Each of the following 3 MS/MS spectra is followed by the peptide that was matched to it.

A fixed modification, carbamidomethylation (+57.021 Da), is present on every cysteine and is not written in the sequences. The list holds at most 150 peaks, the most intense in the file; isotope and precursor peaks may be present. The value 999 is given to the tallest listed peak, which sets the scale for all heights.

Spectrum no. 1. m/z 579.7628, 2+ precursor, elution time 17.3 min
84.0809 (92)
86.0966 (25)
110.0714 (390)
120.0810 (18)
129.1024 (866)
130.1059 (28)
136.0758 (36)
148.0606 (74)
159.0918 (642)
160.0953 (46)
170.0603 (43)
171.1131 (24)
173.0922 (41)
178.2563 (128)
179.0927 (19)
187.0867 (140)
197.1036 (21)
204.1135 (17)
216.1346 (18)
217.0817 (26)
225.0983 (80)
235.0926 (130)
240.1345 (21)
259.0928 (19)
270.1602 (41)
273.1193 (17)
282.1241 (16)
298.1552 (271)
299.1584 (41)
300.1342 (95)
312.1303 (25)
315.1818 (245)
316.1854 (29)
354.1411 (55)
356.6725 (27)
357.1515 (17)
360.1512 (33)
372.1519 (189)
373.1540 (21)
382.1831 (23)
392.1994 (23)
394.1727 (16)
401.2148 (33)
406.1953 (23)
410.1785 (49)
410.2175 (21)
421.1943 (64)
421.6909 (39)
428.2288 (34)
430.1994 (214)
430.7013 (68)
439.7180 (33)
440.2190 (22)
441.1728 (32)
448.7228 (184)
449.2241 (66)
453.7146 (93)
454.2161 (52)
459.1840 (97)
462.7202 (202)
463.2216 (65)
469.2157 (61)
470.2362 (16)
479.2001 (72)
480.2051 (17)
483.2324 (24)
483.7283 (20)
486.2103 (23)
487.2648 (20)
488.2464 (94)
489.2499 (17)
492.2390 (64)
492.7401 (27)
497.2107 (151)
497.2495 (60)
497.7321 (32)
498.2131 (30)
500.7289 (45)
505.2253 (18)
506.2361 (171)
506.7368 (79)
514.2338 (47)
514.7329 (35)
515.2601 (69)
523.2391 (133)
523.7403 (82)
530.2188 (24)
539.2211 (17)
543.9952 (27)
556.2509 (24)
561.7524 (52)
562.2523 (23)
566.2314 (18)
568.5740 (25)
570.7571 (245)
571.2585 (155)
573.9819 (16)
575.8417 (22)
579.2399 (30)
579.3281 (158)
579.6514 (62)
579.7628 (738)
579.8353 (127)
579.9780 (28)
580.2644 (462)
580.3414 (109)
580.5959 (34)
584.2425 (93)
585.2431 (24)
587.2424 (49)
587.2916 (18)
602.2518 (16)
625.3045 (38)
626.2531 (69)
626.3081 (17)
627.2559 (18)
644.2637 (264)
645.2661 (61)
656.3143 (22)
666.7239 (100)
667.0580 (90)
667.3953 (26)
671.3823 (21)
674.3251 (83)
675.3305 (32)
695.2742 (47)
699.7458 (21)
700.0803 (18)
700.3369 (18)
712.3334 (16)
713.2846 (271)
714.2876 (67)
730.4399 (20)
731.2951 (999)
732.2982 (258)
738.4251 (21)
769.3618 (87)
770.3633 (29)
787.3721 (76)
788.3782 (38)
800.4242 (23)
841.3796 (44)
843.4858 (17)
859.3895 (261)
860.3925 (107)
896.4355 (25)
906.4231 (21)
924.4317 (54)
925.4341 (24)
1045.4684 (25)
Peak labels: [(731.2951, "y8"), (579.7628, "p++"), (159.0918, "imm(W)"), (580.2644, "p++ M+1"), (110.0714, "imm(H)"), (713.2846, "y8-H2O"), (644.2637, "y7"), (859.3895, "y9"), (732.2982, "y8 M+1"), (570.7571, "p-H2O++"), (315.1818, "int WK"), (430.1994, "y9++"), (462.7202, "b9++"), (372.1519, "y3"), (506.2361, "b10++"), (571.2585, "p-H2O++ M+1"), (523.2391, "y10++"), (235.0926, "y2"), (860.3925, "y9 M+1"), (459.1840, "y4"), (300.1342, "b2"), (453.7146, "b9-H2O++"), (84.0809, "imm(K-NH3)"), (769.3618, "b8-H2O"), (523.7403, "y10++ M+1"), (225.0983, "int SH"), (506.7368, "b10++ M+1"), (787.3721, "b8"), (148.0606, "y1"), (626.2531, "y7-H2O"), (515.2601, "b4"), (430.7013, "y9++ M+1"), (714.2876, "y8-H2O M+1"), (463.2216, "b9++ M+1"), (421.1943, "y9-H2O++"), (645.2661, "y7 M+1"), (497.2495, "b4-H2O"), (354.1411, "y3-H2O"), (924.4317, "b9"), (454.2161, "b9-H2O++ M+1"), (587.2424, "y6"), (514.2338, "y10-H2O++"), (160.0953, "imm(W) M+1"), (841.3796, "y9-H2O"), (788.3782, "b8 M+1"), (514.7329, "y10-H2O++ M+1"), (428.2288, "b3"), (441.1728, "y4-H2O"), (770.3633, "b8-H2O M+1"), (316.1854, "int WK M+1"), (217.0817, "y2-H2O"), (312.1303, "int SHS"), (1045.4684, "y10"), (896.4355, "a9"), (925.4341, "b9 M+1"), (530.2188, "y5"), (906.4231, "b9-H2O"), (197.1036, "int SH-CO"), (410.2175, "b3-H2O"), (373.1540, "y3 M+1"), (487.2648, "a4"), (627.2559, "y7-H2O M+1"), (700.3369, "b7"), (216.1346, "int KS"), (273.1193, "int SGGA"), (282.1241, "b2-H2O")]
Match: (+42.01)-AWKSGGASHSE
Probability correct: 99%
Also possible: none
PTMs: acetylation on the N-terminus; Intensity explained: 64%; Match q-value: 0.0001

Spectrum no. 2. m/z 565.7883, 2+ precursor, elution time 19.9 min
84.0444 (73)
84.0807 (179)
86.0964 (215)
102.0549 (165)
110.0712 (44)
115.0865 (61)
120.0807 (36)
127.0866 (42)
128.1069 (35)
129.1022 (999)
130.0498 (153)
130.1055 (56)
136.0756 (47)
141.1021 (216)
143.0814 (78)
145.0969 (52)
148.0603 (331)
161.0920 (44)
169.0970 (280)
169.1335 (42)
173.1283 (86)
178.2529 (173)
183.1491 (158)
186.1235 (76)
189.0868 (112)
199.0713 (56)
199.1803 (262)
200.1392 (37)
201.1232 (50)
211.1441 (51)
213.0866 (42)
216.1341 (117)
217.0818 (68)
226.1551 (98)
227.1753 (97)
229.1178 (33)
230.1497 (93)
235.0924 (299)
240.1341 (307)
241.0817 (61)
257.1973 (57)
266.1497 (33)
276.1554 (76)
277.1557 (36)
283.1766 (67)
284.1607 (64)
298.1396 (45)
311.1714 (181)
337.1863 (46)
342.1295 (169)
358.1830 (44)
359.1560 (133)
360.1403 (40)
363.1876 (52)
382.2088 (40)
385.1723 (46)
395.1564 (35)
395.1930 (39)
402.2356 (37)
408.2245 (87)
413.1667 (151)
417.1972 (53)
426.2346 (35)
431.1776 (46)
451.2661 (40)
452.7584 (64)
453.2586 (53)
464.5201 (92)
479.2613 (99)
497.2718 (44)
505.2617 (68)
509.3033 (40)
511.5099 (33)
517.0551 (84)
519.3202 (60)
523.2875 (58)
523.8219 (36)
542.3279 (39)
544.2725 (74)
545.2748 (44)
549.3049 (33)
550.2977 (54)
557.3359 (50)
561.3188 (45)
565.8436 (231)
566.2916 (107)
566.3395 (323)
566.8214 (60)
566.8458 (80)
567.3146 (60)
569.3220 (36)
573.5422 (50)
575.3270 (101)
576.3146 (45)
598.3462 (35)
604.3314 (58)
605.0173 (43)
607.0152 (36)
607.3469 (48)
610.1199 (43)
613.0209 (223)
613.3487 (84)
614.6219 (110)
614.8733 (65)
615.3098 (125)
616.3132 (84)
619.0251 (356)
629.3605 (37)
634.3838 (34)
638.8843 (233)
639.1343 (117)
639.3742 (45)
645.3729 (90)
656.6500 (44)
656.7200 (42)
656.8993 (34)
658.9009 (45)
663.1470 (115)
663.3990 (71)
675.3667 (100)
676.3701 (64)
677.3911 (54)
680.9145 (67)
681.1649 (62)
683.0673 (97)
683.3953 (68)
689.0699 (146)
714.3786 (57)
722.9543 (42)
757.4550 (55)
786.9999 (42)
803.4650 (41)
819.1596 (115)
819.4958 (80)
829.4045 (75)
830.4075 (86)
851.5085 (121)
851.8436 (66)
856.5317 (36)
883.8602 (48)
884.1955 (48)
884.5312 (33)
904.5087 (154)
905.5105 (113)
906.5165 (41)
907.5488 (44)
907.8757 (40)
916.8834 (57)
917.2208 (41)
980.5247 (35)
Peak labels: [(148.0603, "y1"), (86.0964, "imm(L/I)"), (84.0807, "imm(K-NH3)"), (342.1295, "y3-NH3"), (102.0549, "imm(E)"), (130.0498, "y1-H2O"), (359.1560, "y3"), (615.3098, "y6"), (189.0868, "b2"), (616.3132, "y6 M+1"), (829.4045, "y8"), (544.2725, "y5"), (84.0444, "imm(E-H2O)"), (284.1607, "b3-H2O"), (714.3786, "y7"), (417.1972, "b4"), (161.0920, "a2"), (545.2748, "y5 M+1"), (426.2346, "b9-H2O++")]
Match: TSIDVAGKPNE
Probability correct: 90%
Also possible: none
PTMs: none; Intensity explained: 16%; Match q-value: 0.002

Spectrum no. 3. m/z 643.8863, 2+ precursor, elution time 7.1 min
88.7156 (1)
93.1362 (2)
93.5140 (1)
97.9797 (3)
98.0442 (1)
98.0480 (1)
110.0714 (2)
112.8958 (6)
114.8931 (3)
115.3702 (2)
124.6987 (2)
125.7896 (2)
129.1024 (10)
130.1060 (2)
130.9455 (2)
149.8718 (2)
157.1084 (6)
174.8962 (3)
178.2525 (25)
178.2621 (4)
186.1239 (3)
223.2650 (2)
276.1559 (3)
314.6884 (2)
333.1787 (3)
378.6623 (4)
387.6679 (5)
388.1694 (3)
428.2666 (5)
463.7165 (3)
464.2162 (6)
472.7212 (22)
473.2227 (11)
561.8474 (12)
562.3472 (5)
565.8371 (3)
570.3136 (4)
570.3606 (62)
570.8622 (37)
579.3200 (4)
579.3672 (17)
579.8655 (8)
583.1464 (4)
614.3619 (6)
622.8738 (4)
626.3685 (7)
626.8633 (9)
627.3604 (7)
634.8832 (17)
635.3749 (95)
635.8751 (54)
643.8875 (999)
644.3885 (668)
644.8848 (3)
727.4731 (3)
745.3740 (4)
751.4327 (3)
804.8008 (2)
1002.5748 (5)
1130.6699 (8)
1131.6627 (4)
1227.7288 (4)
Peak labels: [(643.8875, "p++"), (644.3885, "p++ M+1"), (635.3749, "p-NH3++"), (570.3606, "b10++"), (635.8751, "p-NH3++ M+1"), (570.8622, "b10++ M+1"), (634.8832, "p-H2O++"), (561.8474, "b10-NH3++"), (1130.6699, "y10"), (562.3472, "b10-NH3++ M+1"), (1002.5748, "y9"), (428.2666, "b7++"), (727.4731, "b6"), (276.1559, "y2"), (565.8371, "y10++"), (186.1239, "int GK"), (644.8848, "p++ M+2"), (333.1787, "y3")]
Match: RKAKSRQVGKE
Probability correct: 99%
Also possible: none
PTMs: none; Intensity explained: 90%; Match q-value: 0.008

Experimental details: The sample was obtained from Homo sapiens. HA/SBP-tagged ACAD10 affinity-purified from HepG2 lysate with anti-HA or streptavidin beads; S-Trap digestion with trypsin/LysC; nano-LC reversed-phase C18 gradient; Orbitrap Fusion Lumos DDA with HCD, Orbitrap MS1/MS2; Proteome Discoverer Sequest search. Experimental condition: material: cell lysate affinity pull-down; extract: anti-HA pull-down. Instrument: Orbitrap Fusion Lumos; fragmentation: HCD.